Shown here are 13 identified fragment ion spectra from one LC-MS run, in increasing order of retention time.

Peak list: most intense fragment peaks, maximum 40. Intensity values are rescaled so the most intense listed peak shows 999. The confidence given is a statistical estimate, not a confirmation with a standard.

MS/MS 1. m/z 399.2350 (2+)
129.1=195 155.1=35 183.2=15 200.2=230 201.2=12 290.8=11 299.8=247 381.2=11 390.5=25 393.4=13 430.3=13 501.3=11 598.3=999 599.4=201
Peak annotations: y6 598.3; y6²⁺ 299.8; b2 200.2; b2-NH3 183.2; parent-H2O²⁺ 390.5; y6+i 599.4
Top candidate: AKPASPAR, probability 90%

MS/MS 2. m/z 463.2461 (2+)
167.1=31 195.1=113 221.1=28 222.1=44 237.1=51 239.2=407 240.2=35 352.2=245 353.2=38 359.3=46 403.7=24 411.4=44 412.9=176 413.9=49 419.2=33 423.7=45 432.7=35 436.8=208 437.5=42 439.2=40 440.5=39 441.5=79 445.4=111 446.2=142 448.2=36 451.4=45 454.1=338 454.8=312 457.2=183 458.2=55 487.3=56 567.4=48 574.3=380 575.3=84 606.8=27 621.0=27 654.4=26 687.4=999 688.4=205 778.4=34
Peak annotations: y3 359.3; y4 487.3; y5 574.3; y6 687.4; y7²⁺ 412.9; b2 239.2; b3 352.2; b4 439.2; b5 567.4; b6 654.4; b2-H2O 221.1; parent-H2O²⁺ 454.1; b3+i 353.2; y5+i 575.3; y6+i 688.4
Top candidate: THLSQSPR, probability 99%

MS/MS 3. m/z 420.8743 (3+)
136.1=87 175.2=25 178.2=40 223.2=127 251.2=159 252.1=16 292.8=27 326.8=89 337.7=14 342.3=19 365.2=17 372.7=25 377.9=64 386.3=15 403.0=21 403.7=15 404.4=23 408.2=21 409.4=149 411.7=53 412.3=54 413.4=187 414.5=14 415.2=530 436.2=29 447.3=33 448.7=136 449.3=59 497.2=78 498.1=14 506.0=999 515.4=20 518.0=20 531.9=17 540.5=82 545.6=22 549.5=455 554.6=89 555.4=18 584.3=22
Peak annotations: y1 175.2; y4 447.3; y5 584.3; y5²⁺ 292.8; y7²⁺ 377.9; y8²⁺ 413.4; y9²⁺ 448.7; y10²⁺ 506.0; y11²⁺ 549.5; b2 251.2; b4 436.2; y11-H2O²⁺ 540.5; a2 223.2; parent-H2O³⁺ 415.2; Y immonium 136.1
Top candidate: YSNAAAVHSANR, probability 99%

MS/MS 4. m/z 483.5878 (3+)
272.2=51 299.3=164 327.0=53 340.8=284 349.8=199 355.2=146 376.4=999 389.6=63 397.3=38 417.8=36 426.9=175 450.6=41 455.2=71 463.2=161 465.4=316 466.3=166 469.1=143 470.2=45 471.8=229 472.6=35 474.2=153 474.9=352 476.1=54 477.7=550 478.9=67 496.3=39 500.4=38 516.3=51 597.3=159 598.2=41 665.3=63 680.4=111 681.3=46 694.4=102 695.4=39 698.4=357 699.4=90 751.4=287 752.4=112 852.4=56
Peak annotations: y6 500.4; y9 751.4; y9²⁺ 376.4; b5 496.3; b7 698.4; b7²⁺ 349.8; b10²⁺ 474.9; y7²⁺ or b6²⁺ 299.3; y10²⁺ or b9²⁺ 426.9; y7 or b6 597.3; b7-H2O or y15-H2O²⁺ 680.4; b7+i 699.4; y9+i 752.4
Top candidate: APQAQTTPGPGPAGAK, probability 85%

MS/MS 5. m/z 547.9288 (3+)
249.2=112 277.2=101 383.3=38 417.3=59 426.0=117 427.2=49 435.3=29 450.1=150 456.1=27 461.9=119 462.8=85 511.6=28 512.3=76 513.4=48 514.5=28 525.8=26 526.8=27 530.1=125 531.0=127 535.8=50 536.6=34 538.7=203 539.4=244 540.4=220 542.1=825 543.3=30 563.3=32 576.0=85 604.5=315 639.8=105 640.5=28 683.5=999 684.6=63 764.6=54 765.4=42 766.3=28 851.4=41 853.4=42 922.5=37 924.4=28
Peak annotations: y9²⁺ 426.0; y13²⁺ 576.0; y14²⁺ 604.5; y15²⁺ 639.8; y16²⁺ 683.5; b2 277.2; b4 435.3; b6 563.3; y16-H2O³⁺ 450.1; a2 249.2; parent-H2O³⁺ 542.1
Top candidate: LYSAGAGGDAGAHGGPQR, probability 99%

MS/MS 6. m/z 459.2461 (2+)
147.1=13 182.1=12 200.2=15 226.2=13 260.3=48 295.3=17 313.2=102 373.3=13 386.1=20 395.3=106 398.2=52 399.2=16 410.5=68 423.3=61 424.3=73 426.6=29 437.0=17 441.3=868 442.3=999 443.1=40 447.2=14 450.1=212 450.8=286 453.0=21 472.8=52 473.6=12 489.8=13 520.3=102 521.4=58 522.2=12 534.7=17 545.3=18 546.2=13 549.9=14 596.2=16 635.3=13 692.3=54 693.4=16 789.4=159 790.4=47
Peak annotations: y4 520.3; y6 692.3; y7 789.4; y7²⁺ 395.3; b4 398.2; b5 545.3; parent-H2O²⁺ 450.1; b4+i 399.2; y6+i 693.4; y7+i 790.4
Top candidate: KPGDFPTR, probability 98%

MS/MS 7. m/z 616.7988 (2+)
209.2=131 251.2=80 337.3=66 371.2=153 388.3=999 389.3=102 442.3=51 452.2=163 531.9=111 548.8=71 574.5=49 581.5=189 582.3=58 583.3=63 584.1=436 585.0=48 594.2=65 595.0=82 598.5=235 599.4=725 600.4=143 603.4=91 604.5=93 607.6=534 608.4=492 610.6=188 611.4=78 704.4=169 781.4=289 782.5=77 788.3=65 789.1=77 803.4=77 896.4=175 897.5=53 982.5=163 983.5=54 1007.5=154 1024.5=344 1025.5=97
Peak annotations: y5 583.3; y7 781.4; y8 896.4; y9 1024.5; y10²⁺ 581.5; b2 209.2; b3 337.3; b4 452.2; y9-NH3 1007.5; parent-H2O²⁺ 607.6; y7+i 782.5; y8+i 897.5; y9+i 1025.5
Top candidate: AHQDPTSTFTK, probability 99%

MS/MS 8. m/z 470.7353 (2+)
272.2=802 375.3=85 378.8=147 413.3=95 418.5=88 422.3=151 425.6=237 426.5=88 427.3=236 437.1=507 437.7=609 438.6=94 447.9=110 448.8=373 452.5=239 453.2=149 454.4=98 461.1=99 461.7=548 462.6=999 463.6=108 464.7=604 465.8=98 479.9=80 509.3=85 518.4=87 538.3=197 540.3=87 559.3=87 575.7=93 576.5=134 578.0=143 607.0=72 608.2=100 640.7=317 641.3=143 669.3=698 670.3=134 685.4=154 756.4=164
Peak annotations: y6 756.4; y6²⁺ 378.8; y7²⁺ 427.3; y2 or b3 272.2; y5 or b6 669.3; parent-H2O²⁺ 461.7; parent-NH3²⁺ 462.6
Top candidate: SPSHPYPR, probability 90%

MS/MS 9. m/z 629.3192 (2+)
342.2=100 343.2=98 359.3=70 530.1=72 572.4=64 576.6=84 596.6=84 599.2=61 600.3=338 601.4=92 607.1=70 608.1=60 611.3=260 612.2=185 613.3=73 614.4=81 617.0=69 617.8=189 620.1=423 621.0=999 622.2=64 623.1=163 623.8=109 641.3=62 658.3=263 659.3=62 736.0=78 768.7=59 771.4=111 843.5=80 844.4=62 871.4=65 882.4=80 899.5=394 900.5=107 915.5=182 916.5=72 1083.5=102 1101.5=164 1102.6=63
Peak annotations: y3 359.3; y5 600.3; y7 915.5; y9 1101.5; b3 343.2; b5 658.3; b6 771.4; b7 899.5; b9 1083.5; y3-NH3 342.2; b5-NH3 641.3; b7-NH3 882.4; a7 871.4; parent-H2O²⁺ 620.1; y5+i 601.4; b5+i 659.3; b7+i 900.5; y7+i 916.5; y9+i 1102.6
Top candidate: RGEWEIQPSR, probability 99%

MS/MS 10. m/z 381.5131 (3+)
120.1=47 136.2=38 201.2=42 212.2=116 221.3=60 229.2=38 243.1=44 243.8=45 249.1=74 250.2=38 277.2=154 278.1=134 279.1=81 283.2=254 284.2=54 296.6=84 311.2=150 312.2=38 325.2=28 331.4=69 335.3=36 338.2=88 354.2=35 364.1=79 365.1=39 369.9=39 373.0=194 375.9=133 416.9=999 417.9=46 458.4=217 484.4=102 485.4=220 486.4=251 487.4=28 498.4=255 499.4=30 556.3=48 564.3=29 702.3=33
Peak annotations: y3²⁺ 221.3; y4 556.3; y5²⁺ 335.3; y6²⁺ 416.9; y7²⁺ 498.4; b2 311.2; b5 702.3; a2 283.2; parent-H2O³⁺ 375.9; Y immonium 136.2
Top candidate: FYYLDEHR, probability 99%

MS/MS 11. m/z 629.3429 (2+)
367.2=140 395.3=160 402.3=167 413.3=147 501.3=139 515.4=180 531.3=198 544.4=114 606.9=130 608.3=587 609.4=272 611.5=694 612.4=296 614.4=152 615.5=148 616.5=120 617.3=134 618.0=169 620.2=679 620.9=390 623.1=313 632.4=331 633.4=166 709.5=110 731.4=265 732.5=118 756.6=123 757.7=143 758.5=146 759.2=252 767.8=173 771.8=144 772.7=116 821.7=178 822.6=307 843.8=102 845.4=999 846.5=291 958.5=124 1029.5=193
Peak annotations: y3 402.3; y4 531.3; y5 632.4; y6 731.4; y7 845.4; y8 958.5; y9 1029.5; y9²⁺ 515.4; b4 413.3; b4-H2O 395.3; b6-H2O 608.3; b7-H2O 709.5; parent-H2O²⁺ 620.2; y5+i 633.4; y6+i 732.5; y7+i 846.5
Top candidate: EVAINVTENIR, probability 99%

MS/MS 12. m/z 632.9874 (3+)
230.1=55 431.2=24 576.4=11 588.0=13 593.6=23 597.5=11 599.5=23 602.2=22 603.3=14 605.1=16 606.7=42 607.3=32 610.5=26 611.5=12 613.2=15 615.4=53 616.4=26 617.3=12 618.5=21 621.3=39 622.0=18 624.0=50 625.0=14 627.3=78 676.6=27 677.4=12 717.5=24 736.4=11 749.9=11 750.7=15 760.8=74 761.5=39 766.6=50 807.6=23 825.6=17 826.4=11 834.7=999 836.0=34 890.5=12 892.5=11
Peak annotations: y3 431.2; y5 602.2; y10²⁺ 610.5; y12²⁺ 717.5; y13²⁺ 760.8; y14²⁺ 834.7; b2 230.1
Top candidate: TQFSDVLDLYLGNHFK, probability 90%

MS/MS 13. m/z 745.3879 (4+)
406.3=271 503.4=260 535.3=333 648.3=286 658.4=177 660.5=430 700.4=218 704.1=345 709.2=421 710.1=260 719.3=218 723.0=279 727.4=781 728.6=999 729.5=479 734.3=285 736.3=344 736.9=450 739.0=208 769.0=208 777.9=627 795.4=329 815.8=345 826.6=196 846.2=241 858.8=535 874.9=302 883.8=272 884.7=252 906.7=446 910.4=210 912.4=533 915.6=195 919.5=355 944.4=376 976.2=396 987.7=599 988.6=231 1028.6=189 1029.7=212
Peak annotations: y4 406.3; y5 535.3; y6 648.3; y7 795.4; y9²⁺ 503.4; y13²⁺ 734.3; y15²⁺ 826.6; y16²⁺ 883.8; y17²⁺ 919.5; y18²⁺ 976.2; y26³⁺ 912.4; b9 915.6; b10 1028.6; b19²⁺ 987.7; b22³⁺ 777.9; b24³⁺ 858.8; b26³⁺ 906.7
Top candidate: FPLGDGQSLLLADALHTHSPLFLEGSSR, probability 99%

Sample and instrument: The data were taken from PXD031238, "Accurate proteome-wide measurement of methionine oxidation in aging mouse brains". The sample comes from Mus musculus. Experimental condition: strain: C57BL/6; material: brain cortex. enzyme=trypsin. Measured on Orbitrap Fusion Lumos (CID). The fragment scans are low resolution (about ±0.5 m/z).